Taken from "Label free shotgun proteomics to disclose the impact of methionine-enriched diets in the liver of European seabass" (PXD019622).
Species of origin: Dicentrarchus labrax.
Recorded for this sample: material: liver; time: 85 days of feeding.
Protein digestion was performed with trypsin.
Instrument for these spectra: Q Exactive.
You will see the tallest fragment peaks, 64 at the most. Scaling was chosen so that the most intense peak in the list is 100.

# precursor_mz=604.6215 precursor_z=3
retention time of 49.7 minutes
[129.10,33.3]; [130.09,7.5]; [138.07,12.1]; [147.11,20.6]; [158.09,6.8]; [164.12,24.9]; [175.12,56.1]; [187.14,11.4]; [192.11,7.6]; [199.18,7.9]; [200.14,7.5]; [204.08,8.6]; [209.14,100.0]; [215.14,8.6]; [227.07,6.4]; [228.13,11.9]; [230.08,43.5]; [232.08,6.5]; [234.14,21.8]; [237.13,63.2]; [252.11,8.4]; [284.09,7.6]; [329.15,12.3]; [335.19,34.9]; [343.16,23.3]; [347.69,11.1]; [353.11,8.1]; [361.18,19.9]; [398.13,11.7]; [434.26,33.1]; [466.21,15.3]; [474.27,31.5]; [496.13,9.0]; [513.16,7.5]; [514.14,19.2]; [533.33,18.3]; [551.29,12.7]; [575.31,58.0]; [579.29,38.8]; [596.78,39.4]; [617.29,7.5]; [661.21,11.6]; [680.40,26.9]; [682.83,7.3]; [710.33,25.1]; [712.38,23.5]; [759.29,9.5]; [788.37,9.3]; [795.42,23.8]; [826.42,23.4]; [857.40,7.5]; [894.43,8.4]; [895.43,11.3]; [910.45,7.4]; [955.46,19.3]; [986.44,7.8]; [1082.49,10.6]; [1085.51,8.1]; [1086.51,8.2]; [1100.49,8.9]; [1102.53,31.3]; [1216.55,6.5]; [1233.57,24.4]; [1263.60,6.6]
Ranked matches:
- HVDNIMFENHTIADR: very high
Modified residues: none
Elemental formula: C77H118N24O25S
Calculated mass: 1810.8421 Da
Precursor error: +0.3 ppm
Backbone bonds with an ion: 11 of 14
Measured neutral mass: 1810.843 Da
Matched peaks: 175.12 = y1, 361.18 = y3, 474.27 = y4, 575.31 = y5, 712.38 = y6, 826.42 = y7, 955.46 = y8, 1102.53 = y9, 1233.57 = y10, 617.29 = y10++, 788.37 = y13++, 237.13 = b2, 466.21 = b4, 579.29 = b5, 710.33 = b6, 857.40 = b7, 986.44 = b8, 1100.49 = b9, 158.09 = y1-NH3, 347.69 = y6-H2O++, 1085.51 = y9-NH3, 1216.55 = y10-NH3, 209.14 = a2, 551.29 = a5, 187.14 = internal TI-CO, 200.14 = internal NI-CO, 215.14 = internal TI, 228.13 = internal NI, 230.08 = internal DN, 252.11 = internal NH, 329.15 = internal VDN, 343.16 = internal DNI, 1086.51 = y9-NH3 isotope